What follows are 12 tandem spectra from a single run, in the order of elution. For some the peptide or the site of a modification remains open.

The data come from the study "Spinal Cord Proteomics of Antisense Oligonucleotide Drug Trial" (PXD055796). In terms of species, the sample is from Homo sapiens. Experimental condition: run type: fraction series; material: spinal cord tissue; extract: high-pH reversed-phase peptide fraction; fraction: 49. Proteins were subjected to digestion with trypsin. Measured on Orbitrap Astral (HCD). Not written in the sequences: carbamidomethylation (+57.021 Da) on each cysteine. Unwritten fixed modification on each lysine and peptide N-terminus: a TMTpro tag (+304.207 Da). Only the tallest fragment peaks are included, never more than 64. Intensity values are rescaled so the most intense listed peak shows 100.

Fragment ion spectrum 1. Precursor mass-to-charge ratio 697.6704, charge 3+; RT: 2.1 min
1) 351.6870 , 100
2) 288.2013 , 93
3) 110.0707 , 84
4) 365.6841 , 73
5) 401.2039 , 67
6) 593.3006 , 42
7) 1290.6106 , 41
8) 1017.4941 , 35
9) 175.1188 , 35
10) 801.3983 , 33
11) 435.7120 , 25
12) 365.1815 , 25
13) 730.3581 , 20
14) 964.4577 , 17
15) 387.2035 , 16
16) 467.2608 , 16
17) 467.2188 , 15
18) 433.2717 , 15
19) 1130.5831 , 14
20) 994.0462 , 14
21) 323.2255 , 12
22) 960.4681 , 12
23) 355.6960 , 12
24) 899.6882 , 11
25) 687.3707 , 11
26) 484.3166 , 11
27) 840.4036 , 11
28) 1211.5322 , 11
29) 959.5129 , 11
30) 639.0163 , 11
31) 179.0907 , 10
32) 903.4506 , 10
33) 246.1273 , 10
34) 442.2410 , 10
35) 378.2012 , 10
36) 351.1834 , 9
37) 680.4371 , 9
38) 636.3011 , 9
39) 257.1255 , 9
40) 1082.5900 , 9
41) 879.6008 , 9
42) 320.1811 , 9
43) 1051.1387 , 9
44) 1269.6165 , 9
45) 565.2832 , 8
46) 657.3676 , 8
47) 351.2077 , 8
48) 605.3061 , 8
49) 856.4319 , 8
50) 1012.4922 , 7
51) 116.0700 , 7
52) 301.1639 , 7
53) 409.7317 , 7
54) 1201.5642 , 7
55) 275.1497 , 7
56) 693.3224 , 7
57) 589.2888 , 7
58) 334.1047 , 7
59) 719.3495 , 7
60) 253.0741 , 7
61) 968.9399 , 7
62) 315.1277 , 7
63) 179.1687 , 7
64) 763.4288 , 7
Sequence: QCHACIGGTNVGEDIR
Est. probability: 0.99
Annotated peaks: 175.1188 = y1; 288.2013 = y2; 589.2888 = y5; 903.4506 = y8; 960.4681 = y9; 1017.4941 = y10; 1130.5831 = y11; 1290.6106 = y12; 433.2717 = b1; 593.3006 = b2; 730.3581 = b3; 365.6841 = b3^2; 801.3983 = b4; 401.2039 = b4^2; 636.3011 = b9-H2O^2; 693.3224 = b10-H2O^2; 110.0707 = imm. H

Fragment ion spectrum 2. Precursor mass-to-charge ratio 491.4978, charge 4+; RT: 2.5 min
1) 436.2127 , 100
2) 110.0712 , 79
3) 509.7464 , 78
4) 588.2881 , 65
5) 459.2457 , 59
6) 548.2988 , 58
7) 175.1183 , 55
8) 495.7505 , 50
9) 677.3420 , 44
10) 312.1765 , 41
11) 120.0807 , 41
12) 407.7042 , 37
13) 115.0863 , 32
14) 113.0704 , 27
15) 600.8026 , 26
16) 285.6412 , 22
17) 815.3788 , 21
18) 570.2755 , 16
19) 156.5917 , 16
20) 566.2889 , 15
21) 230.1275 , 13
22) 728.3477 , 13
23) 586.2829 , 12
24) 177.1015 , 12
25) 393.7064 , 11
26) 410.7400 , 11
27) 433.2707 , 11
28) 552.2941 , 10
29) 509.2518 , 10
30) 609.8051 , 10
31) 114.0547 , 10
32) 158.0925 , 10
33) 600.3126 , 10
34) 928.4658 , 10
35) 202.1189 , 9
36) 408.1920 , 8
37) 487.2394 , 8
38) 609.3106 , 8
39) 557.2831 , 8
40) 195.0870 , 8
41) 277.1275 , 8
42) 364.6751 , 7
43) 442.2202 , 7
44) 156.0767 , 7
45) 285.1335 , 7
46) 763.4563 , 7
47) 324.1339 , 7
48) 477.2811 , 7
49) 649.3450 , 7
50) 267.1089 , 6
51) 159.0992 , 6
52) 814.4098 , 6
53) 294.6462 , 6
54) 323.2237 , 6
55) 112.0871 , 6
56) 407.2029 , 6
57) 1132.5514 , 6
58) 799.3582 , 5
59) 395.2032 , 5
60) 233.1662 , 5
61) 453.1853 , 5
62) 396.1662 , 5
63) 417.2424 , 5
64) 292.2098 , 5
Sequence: QDEHGFISREFHR picked at isotope +1
Est. probability: 0.90
Annotated peaks: 175.1183 = y1; 312.1765 = y2; 156.5917 = y2^2; 459.2457 = y3; 230.1275 = y3^2; 588.2881 = y4; 294.6462 = y4^2; 433.2707 = b1; 548.2988 = b2; 677.3420 = b3; 814.4098 = b4; 407.7042 = b4^2; 436.2127 = b5^2; 509.7464 = b6^2; 566.2889 = b7^2; 609.8051 = b8^2; 158.0925 = y1-NH3; 442.2202 = y3-NH3; 570.2755 = y4-H2O; 285.6412 = y4-H2O^2; 407.2029 = y6-H2O^2; 557.2831 = b7-H2O^2; 600.8026 = b8-H2O^2; 649.3450 = a3; 195.0870 = int. HG; 267.1089 = int. EH; 285.1335 = int. FH; 110.0712 = imm. H; 112.0871 = imm. R-NH3; 120.0807 = imm. F

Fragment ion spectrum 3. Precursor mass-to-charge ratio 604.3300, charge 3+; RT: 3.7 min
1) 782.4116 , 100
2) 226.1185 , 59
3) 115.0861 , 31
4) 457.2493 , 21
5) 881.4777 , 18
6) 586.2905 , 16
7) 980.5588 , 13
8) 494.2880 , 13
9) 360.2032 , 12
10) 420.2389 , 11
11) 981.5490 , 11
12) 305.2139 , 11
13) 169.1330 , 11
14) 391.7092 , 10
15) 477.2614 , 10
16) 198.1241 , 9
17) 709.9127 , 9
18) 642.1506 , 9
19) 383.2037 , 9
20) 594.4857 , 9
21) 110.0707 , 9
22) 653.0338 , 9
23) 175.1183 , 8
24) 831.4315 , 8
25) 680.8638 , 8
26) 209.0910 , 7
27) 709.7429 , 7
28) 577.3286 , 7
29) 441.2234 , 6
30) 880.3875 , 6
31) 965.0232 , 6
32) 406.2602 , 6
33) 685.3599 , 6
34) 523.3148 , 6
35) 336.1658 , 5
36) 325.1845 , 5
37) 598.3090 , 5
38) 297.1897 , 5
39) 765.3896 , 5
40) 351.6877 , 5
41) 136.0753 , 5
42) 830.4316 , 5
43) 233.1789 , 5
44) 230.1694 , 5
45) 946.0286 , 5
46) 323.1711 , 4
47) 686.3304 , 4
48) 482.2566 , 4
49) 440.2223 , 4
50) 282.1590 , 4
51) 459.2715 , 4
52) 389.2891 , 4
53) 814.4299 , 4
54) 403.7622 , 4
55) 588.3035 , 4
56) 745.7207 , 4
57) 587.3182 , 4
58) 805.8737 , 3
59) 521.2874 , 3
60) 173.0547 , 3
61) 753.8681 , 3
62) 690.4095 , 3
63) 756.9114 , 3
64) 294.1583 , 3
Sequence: DGQPQVVPVEGPQR picked at isotope +1
Est. probability: 0.99
Annotated peaks: 175.1183 = y1; 457.2493 = y4; 586.2905 = y5; 685.3599 = y6; 782.4116 = y7; 391.7092 = y7^2; 881.4777 = y8; 420.2389 = b1; 477.2614 = b2; 830.4316 = b5; 383.2037 = y3-NH3; 440.2223 = y4-NH3; 765.3896 = y7-NH3; 577.3286 = a3; 198.1241 = int. QP-CO; 226.1185 = int. QP; 325.1845 = int. PQV; 305.2139 = tag ion; 831.4315 = b5+i

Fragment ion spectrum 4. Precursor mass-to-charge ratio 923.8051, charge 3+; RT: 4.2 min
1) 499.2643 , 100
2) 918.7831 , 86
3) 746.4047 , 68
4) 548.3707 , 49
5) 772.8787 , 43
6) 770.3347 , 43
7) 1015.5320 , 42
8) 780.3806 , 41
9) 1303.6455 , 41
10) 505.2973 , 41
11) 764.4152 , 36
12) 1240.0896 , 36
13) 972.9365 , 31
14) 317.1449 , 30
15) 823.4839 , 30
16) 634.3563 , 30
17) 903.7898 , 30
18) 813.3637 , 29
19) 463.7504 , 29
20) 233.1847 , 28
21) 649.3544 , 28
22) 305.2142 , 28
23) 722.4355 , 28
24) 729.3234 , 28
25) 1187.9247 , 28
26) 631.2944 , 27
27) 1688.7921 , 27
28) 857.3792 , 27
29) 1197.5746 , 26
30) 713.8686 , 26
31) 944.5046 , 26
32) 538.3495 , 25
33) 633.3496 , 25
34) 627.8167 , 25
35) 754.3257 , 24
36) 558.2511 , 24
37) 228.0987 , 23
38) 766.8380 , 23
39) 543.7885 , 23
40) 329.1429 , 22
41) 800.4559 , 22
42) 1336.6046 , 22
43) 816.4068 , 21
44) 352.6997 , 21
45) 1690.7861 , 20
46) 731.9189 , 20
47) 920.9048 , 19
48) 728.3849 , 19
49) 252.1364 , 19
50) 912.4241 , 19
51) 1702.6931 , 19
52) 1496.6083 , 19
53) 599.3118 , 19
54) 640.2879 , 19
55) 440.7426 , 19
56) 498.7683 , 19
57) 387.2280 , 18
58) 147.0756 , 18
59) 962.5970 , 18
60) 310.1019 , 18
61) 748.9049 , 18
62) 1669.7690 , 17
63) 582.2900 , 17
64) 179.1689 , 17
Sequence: AEPGSPTAAEGEAASAASSTSSPK
Est. probability: 0.90
Annotated peaks: 548.3707 = y2; 722.4355 = y4; 823.4839 = y5; 649.3544 = y11^2; 1197.5746 = y23^2; 505.2973 = b2; 746.4047 = b5; 944.5046 = b7; 1015.5320 = b8; 728.3849 = b5-H2O; 305.2142 = tag ion

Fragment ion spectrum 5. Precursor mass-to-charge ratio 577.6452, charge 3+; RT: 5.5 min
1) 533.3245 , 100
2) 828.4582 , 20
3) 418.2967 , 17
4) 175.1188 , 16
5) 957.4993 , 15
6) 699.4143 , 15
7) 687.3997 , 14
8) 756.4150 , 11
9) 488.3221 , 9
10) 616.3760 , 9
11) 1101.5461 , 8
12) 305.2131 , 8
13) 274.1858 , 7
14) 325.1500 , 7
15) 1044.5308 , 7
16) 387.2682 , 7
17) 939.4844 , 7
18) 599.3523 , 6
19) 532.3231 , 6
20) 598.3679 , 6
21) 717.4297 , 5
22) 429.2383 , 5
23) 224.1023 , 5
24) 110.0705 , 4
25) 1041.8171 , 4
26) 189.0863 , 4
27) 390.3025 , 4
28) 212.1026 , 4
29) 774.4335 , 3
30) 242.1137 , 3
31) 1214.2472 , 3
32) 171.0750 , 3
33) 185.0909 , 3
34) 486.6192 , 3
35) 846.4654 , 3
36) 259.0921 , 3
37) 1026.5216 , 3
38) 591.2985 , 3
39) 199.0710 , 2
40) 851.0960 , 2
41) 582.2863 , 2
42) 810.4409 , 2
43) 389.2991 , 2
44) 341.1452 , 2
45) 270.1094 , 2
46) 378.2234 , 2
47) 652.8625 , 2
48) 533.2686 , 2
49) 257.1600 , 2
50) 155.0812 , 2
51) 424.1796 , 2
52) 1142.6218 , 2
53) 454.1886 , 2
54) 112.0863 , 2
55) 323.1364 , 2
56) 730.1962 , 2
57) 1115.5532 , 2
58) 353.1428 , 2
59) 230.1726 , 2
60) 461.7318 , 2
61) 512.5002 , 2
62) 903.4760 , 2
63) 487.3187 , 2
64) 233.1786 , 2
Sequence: LDPGSEET[Dehydrated]QTLVR
Est. probability: 0.75
Lower-ranked matches: LDPGSEE[Dehydrated]TQTLVR [0.15]
Annotated peaks under the best match: 175.1188 = y1; 274.1858 = y2; 387.2682 = y3; 488.3221 = y4; 616.3760 = y5; 699.4143 = y6; 828.4582 = y7; 957.4993 = y8; 1044.5308 = y9; 1101.5461 = y10; 418.2967 = b1; 533.3245 = b2; 687.3997 = b4; 774.4335 = b5; 903.4760 = b6; 1115.5532 = b8; 257.1600 = y2-NH3; 598.3679 = y5-H2O; 599.3523 = y5-NH3; 810.4409 = y7-H2O; 939.4844 = y8-H2O; 1026.5216 = y9-H2O; 591.2985 = y11-NH3^2; 756.4150 = b5-H2O; 390.3025 = a1; 155.0812 = int. PG; 212.1026 = int. T[Dehydrated]Q; 224.1023 = int. PGS-H2O; 242.1137 = int. PGS; 259.0921 = int. EE; 270.1094 = int. DPG; 323.1364 = int. ET[Dehydrated]Q-H2O; 341.1452 = int. ET[Dehydrated]Q; 112.0863 = imm. R-NH3; 305.2131 = tag ion

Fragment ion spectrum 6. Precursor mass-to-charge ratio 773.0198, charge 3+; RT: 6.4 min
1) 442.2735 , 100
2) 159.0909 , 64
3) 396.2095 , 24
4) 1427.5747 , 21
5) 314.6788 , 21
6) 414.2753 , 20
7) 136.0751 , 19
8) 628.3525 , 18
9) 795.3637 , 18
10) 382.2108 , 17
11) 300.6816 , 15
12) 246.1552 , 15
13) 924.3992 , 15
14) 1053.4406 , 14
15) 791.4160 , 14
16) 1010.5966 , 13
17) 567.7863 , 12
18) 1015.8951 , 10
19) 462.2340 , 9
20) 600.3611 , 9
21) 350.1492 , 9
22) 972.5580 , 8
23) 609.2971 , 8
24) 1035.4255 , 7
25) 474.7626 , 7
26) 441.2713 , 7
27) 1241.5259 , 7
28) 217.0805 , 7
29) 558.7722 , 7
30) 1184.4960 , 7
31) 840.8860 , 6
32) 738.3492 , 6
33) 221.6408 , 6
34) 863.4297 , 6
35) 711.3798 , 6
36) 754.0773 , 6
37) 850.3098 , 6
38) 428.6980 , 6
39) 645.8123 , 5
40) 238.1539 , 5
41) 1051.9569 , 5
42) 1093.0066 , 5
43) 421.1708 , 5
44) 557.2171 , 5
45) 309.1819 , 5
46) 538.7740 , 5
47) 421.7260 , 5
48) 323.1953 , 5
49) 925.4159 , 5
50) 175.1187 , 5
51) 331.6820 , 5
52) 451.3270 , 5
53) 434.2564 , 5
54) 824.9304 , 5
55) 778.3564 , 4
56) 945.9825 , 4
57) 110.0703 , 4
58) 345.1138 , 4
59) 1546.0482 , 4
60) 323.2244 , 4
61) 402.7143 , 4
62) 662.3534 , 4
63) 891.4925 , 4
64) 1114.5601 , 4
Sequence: HWYVGEGMEEGEFSEAR
Est. probability: 0.99
Annotated peaks: 175.1187 = y1; 246.1552 = y2; 462.2340 = y4; 609.2971 = y5; 738.3492 = y6; 795.3637 = y7; 924.3992 = y8; 1053.4406 = y9; 1184.4960 = y10; 1241.5259 = y11; 1427.5747 = y13; 442.2735 = b1; 221.6408 = b1^2; 628.3525 = b2; 314.6788 = b2^2; 791.4160 = b3; 396.2095 = b3^2; 538.7740 = b6^2; 1035.4255 = y9-H2O; 414.2753 = a1; 600.3611 = a2; 217.0805 = int. SE; 350.1492 = int. WY; 421.1708 = int. GEFS; 110.0703 = imm. H; 136.0751 = imm. Y; 159.0909 = imm. W

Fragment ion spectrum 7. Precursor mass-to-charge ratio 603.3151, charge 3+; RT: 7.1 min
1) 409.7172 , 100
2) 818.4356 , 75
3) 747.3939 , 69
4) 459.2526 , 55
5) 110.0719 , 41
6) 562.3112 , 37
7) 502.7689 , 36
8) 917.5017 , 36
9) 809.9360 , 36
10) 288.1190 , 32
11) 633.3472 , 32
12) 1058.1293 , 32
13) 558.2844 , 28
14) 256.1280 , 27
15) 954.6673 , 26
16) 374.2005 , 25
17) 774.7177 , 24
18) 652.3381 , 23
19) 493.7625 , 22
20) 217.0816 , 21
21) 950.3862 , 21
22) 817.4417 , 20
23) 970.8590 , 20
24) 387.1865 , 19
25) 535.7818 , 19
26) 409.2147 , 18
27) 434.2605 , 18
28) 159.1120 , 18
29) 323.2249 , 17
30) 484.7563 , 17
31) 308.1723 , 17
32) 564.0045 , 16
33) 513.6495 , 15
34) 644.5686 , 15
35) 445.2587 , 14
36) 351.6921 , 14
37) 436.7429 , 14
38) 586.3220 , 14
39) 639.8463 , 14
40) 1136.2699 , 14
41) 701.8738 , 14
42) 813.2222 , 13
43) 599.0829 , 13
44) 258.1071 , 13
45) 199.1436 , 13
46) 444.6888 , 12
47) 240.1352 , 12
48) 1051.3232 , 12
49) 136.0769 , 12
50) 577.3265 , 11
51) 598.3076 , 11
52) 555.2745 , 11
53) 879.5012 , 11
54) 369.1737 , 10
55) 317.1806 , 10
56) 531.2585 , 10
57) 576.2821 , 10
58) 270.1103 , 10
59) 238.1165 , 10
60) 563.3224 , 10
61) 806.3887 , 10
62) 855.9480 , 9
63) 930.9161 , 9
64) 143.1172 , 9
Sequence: EQANAVSEAVVSSVN
Est. probability: 0.90
Annotated peaks: 434.2605 = b1; 562.3112 = b2; 633.3472 = b3; 747.3939 = b4; 818.4356 = b5; 917.5017 = b6; 586.3220 = y6-H2O; 270.1103 = int. SEA-H2O; 288.1190 = int. SEA; 387.1865 = int. AVSE

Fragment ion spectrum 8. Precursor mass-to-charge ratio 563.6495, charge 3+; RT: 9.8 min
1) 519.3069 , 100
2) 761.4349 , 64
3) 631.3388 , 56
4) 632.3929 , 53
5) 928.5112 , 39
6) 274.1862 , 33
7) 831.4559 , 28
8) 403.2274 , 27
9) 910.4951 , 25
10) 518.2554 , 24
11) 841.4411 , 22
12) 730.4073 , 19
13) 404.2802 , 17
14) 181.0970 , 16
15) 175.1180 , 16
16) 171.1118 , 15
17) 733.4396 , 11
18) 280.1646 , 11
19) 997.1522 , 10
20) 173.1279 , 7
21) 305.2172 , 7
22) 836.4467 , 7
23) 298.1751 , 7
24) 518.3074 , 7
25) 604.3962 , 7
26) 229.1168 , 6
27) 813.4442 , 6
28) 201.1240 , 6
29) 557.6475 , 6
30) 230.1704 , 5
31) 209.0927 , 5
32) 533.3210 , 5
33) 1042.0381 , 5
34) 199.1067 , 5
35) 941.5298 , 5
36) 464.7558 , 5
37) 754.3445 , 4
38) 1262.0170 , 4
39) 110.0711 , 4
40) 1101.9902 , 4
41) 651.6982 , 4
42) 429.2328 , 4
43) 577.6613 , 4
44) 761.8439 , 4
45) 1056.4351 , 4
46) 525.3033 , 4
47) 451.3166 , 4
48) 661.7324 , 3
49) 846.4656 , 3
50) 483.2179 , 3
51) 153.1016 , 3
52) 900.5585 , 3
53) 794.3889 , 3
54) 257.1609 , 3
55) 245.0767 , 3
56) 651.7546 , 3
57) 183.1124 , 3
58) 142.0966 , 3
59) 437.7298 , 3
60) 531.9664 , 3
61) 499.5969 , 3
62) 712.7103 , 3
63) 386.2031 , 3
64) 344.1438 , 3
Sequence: VDLEPTVIDEVR
Est. probability: 0.99
Annotated peaks: 175.1180 = y1; 274.1862 = y2; 403.2274 = y3; 518.2554 = y4; 631.3388 = y5; 730.4073 = y6; 831.4559 = y7; 928.5112 = y8; 464.7558 = y8^2; 404.2802 = b1; 519.3069 = b2; 632.3929 = b3; 761.4349 = b4; 257.1609 = y2-NH3; 386.2031 = y3-NH3; 813.4442 = y7-H2O; 910.4951 = y8-H2O; 941.5298 = b6-H2O; 604.3962 = a3; 733.4396 = a4; 557.6475 = p-H2O^3; 171.1118 = int. PT-CO; 173.1279 = int. TV-CO; 181.0970 = int. PT-H2O; 183.1124 = int. TV-H2O; 199.1067 = int. PT; 201.1240 = int. TV; 229.1168 = int. DL; 245.0767 = int. DE; 280.1646 = int. PTV-H2O; 298.1751 = int. PTV; 344.1438 = int. DEV; 429.2328 = int. TVID

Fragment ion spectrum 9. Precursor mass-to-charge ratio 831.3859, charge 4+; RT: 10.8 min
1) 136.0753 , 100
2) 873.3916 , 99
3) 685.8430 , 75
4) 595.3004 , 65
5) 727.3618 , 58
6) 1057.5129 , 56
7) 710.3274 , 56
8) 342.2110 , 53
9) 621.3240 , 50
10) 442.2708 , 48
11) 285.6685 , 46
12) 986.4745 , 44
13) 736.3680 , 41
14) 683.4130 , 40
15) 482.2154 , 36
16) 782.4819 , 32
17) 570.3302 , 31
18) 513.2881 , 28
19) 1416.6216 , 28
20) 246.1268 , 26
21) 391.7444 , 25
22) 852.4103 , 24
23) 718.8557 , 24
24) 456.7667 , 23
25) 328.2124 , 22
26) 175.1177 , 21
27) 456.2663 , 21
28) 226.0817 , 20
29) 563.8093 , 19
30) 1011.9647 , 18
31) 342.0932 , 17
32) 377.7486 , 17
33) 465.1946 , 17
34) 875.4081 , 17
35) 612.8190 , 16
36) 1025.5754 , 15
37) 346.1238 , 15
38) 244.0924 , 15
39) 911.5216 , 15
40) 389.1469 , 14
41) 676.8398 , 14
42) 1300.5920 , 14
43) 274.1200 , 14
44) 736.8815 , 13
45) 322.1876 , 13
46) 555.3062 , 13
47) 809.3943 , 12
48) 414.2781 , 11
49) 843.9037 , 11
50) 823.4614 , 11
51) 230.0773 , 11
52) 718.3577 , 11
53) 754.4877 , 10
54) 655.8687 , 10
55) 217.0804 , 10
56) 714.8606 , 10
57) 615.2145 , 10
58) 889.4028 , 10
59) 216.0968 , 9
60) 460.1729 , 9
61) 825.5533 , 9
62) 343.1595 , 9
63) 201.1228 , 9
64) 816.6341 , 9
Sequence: HQLVENTDETYCIDNEALYDICFR
Est. probability: 0.99
Annotated peaks: 175.1177 = y1; 322.1876 = y2; 482.2154 = y3; 595.3004 = y4; 710.3274 = y5; 873.3916 = y6; 986.4745 = y7; 1057.5129 = y8; 1300.5920 = y10; 442.2708 = b1; 570.3302 = b2; 285.6685 = b2^2; 683.4130 = b3; 342.2110 = b3^2; 782.4819 = b4; 391.7444 = b4^2; 911.5216 = b5; 456.2663 = b5^2; 1025.5754 = b6; 513.2881 = b6^2; 563.8093 = b7^2; 621.3240 = b8^2; 685.8430 = b9^2; 736.3680 = b10^2; 1011.9647 = b14^2; 465.1946 = y3-NH3; 555.3062 = b7-NH3^2; 612.8190 = b8-NH3^2; 676.8398 = b9-H2O^2; 727.3618 = b10-H2O^2; 809.3943 = b11-NH3^2; 889.4028 = b12-NH3^2; 414.2781 = a1; 754.4877 = a4; 216.0968 = int. NT; 217.0804 = int. TD; 226.0817 = int. EN-H2O; 230.0773 = int. DN; 244.0924 = int. EN; 246.1268 = int. CI-CO; 274.1200 = int. CI; 343.1595 = int. VEN; 346.1238 = int. TDE; 389.1469 = int. CID; 136.0753 = imm. Y; 456.7667 = b5^2+i

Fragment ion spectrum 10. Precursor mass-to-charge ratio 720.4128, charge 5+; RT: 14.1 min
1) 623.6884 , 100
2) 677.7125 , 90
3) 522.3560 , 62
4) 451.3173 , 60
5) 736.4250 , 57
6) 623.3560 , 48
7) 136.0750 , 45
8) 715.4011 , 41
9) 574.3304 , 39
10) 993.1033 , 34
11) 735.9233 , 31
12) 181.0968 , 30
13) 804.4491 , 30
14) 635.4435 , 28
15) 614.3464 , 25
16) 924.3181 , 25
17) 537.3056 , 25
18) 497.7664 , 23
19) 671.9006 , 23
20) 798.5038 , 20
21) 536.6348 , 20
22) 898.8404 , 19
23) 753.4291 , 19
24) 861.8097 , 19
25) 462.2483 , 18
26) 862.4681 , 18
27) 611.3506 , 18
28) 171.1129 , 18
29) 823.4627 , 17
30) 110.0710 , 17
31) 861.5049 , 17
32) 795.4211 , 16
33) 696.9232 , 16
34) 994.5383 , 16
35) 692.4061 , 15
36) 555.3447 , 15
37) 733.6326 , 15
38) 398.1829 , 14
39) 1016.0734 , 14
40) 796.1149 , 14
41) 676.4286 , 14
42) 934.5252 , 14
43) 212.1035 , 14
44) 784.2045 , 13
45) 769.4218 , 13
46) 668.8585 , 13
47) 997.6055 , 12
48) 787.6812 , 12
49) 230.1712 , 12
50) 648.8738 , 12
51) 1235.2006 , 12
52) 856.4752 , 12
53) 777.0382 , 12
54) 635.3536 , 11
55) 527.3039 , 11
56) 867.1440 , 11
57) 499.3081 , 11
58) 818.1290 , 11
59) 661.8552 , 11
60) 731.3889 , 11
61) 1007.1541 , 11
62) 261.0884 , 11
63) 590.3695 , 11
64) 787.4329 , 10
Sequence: EKLEAYQHLFYLLQTNPTYLAK picked at isotope +2
Est. probability: 0.98
Annotated peaks: 451.3173 = y1; 522.3560 = y2; 635.4435 = y3; 798.5038 = y4; 590.3695 = b5^2; 671.9006 = b6^2; 735.9233 = b7^2; 804.4491 = b8^2; 536.6348 = b8^3; 574.3304 = b9^3; 934.5252 = b10^2; 623.3560 = b10^3; 1016.0734 = b11^2; 677.7125 = b11^3; 715.4011 = b12^3; 661.8552 = y9-NH3^2; 856.4752 = y12-NH3^2; 1235.2006 = b15-NH3^2; 212.1035 = int. NP; 537.3056 = int. LFYL; 110.0710 = imm. H; 136.0750 = imm. Y; 623.6884 = b10^3+i; 736.4250 = b7^2+i

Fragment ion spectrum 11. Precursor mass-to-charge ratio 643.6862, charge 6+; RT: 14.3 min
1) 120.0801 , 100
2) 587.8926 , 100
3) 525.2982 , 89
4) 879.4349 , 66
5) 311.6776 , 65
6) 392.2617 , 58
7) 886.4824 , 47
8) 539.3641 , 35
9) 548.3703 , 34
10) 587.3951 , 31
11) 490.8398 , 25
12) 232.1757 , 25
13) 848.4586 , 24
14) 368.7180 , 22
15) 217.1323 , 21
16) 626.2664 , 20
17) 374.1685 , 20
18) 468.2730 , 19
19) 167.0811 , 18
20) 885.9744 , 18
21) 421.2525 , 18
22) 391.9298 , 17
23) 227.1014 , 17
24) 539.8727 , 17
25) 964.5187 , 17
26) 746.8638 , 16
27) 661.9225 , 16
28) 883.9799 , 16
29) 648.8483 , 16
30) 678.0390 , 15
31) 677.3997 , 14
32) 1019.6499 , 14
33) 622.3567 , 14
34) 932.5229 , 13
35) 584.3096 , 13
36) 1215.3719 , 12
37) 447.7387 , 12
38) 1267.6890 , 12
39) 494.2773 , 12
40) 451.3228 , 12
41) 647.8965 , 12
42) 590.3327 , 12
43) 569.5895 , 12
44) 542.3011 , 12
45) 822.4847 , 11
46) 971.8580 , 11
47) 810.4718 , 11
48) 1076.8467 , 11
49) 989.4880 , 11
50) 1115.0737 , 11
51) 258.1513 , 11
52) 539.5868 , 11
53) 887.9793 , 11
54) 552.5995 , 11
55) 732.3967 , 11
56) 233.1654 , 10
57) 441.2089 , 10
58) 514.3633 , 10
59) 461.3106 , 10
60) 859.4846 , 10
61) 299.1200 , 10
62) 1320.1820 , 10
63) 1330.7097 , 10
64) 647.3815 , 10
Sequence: YGPPCPSCPAPEFLGGPSVFLFPPKPK picked at isotope +1
Est. probability: 0.90
Annotated peaks: 451.3228 = y1; 548.3703 = y2; 490.8398 = y3^2; 539.3641 = y4^2; 587.8926 = y5^2; 392.2617 = y5^3; 822.4847 = y17^3; 468.2730 = b1; 525.2982 = b2; 622.3567 = b3; 879.4349 = b5; 227.1014 = int. PE; 374.1685 = int. PEF; 120.0801 = imm. F

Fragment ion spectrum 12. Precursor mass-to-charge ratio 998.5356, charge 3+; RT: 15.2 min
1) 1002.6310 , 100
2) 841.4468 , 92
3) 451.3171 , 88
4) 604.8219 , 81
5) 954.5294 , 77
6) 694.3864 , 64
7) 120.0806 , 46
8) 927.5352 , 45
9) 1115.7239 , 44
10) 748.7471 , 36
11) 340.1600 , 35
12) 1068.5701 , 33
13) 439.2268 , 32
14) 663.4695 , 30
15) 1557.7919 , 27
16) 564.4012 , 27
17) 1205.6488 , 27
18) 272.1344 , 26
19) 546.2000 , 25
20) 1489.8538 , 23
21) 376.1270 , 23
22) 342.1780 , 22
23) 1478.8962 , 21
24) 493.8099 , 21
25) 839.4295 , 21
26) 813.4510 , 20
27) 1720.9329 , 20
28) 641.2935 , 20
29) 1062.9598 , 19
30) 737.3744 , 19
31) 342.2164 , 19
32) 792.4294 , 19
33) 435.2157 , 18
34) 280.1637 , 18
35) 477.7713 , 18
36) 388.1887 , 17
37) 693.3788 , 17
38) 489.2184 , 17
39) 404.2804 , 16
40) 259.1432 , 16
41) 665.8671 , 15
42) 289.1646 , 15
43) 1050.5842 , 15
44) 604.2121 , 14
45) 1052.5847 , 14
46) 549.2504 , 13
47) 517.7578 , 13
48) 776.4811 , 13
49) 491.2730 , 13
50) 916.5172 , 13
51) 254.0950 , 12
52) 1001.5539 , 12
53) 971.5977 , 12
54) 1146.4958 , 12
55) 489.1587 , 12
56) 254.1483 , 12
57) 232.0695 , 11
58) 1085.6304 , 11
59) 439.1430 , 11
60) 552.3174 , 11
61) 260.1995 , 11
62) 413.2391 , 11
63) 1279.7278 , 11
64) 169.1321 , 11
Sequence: FGNAFLNRFMCSQ[Deamidated]LPNQVLK
Est. probability: 0.55
Lower-ranked matches: FGNAFLN[Deamidated]RFMCSQLPNQVLK [0.20]; FGNAFLNRFMCSQLPNQVLK picked at isotope +1 [0.05]
Annotated peaks under the best match: 451.3171 = y1; 564.4012 = y2; 663.4695 = y3; 1002.6310 = y6; 1115.7239 = y7; 694.3864 = b4; 841.4468 = b5; 954.5294 = b6; 1068.5701 = b7; 813.4510 = a5; 340.1600 = int. PNQ; 342.1780 = int. NQV; 435.2157 = int. RFM; 439.1430 = int. FMC; 439.2268 = int. PNQV; 120.0806 = imm. F